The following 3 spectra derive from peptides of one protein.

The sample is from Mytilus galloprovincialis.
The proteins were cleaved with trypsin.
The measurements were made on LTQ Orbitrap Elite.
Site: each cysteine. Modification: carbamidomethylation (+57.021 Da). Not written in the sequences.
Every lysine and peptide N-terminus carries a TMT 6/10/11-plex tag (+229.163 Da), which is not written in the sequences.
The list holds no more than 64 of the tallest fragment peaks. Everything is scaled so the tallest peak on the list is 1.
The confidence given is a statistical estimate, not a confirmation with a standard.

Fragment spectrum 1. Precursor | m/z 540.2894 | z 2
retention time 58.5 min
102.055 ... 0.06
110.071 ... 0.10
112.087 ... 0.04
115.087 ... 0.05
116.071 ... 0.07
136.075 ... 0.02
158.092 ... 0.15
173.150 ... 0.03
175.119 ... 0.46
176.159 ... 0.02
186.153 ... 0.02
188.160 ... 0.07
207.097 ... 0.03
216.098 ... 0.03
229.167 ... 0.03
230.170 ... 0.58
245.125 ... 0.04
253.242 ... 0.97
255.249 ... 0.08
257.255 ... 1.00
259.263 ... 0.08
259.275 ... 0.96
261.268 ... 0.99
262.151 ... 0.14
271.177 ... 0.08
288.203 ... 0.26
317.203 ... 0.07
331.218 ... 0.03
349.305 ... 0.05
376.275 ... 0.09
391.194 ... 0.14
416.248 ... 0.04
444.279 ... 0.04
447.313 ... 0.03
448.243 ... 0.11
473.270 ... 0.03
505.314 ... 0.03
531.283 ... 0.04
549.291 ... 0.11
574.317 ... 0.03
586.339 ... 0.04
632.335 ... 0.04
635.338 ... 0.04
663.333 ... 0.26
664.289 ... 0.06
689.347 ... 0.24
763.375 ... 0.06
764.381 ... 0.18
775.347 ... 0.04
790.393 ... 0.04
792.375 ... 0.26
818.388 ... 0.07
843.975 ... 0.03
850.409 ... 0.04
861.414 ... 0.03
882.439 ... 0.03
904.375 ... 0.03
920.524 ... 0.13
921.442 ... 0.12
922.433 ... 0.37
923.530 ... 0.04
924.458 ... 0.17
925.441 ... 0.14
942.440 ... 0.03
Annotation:
mz,ion
175.12,y(1) +R
288.20,y(2) +L
531.28,y(4) +NE
632.34,y(5) +T
763.38,y(6) +M
317.20,b(1) +S
448.24,b(2) +M
549.29,b(3) +T
663.33,b(4) +N
792.38,b(5) +E
158.09,y(1)-17
271.18,y(2)-17
775.35,b(5)-17
635.34,a(4)
764.38,a(5)
102.06,imm(E)
112.09,imm(R-17)
230.17,cleaved tag
Peptide: SMTNELR - 0.99

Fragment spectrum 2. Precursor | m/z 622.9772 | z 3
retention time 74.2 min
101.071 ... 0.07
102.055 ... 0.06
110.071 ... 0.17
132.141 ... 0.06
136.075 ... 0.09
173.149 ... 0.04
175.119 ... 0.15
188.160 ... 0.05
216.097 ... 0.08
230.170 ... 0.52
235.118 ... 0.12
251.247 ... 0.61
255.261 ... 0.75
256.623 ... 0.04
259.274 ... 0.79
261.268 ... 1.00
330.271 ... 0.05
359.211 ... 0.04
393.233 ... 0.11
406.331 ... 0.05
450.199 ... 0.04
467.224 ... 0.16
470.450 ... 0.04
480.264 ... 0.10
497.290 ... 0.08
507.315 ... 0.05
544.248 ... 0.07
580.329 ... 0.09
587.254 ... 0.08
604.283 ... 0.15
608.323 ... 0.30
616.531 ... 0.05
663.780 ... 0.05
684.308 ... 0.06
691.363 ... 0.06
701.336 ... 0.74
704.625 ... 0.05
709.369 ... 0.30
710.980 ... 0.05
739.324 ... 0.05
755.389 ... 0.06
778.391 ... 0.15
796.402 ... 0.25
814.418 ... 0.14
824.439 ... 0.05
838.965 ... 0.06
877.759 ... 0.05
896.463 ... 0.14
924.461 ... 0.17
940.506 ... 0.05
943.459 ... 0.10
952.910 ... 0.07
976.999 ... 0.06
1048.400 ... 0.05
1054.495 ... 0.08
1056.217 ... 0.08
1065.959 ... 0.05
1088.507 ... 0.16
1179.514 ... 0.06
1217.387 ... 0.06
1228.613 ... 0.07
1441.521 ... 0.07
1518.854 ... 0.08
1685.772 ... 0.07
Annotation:
mz,ion
175.12,y(1) +R
467.22,y(3) +YE
604.28,y(4) +H
701.34,y(5) +P
814.42,y(6) +I
943.46,y(7) +E
393.23,b(1) +Y
480.26,b(2) +S
608.32,b(3) +Q
709.37,b(4) +T
796.40,b(5) +S
924.46,b(6) +Q
450.20,y(3)-17
587.25,y(4)-17
684.31,y(5)-17
1054.50,y(8)-17
691.36,b(4)-18
778.39,b(5)-18
580.33,a(3)
896.46,a(6)
101.07,imm(Q)
102.06,imm(E)
110.07,imm(H)
136.08,imm(Y)
230.17,cleaved tag
Peptide: YSQTSQEIPHYER - 0.99

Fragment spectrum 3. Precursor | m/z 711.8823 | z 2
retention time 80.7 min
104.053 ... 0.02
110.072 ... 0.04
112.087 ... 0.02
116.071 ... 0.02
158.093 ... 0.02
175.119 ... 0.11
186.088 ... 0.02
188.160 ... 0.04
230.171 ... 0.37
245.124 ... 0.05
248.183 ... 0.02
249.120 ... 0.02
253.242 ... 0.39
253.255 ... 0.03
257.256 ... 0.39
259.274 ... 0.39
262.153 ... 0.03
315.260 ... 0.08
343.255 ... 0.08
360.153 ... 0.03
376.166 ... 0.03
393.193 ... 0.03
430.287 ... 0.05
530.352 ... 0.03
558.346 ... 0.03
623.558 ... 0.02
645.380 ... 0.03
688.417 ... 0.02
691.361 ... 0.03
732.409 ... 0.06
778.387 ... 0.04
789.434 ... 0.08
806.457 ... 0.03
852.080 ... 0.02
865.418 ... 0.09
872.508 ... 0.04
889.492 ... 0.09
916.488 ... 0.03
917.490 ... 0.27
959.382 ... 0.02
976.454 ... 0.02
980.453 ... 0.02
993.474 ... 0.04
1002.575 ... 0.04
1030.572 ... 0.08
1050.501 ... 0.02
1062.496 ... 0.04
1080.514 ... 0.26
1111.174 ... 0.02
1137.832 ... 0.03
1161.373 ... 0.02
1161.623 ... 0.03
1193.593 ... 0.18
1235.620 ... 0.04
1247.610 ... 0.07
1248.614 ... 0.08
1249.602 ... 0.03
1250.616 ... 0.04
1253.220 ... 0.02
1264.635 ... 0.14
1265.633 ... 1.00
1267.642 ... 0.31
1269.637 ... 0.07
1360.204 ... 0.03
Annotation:
mz,ion
175.12,y(1) +R
262.15,y(2) +S
393.19,y(3) +M
691.36,y(6) +GQL
778.39,y(7) +S
865.42,y(8) +S
993.47,y(9) +Q
1080.51,y(10) +S
343.26,b(1) +L
430.29,b(2) +S
558.35,b(3) +Q
645.38,b(4) +S
732.41,b(5) +S
789.43,b(6) +G
917.49,b(7) +Q
1030.57,b(8) +L
1161.62,b(9) +M
158.09,y(1)-17
245.12,y(2)-17
376.17,y(3)-17
976.45,y(9)-17
1062.50,y(10)-18
315.26,a(1)
530.35,a(3)
889.49,a(7)
1002.58,a(8)
360.15,internal QSSG
104.05,imm(M)
112.09,imm(R-17)
230.17,cleaved tag
Peptide: LSQSSGQLMSR - 0.99

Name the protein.
Golgin subfamily B member 1 (MGAL_10B045670, A0A8B6HSS0).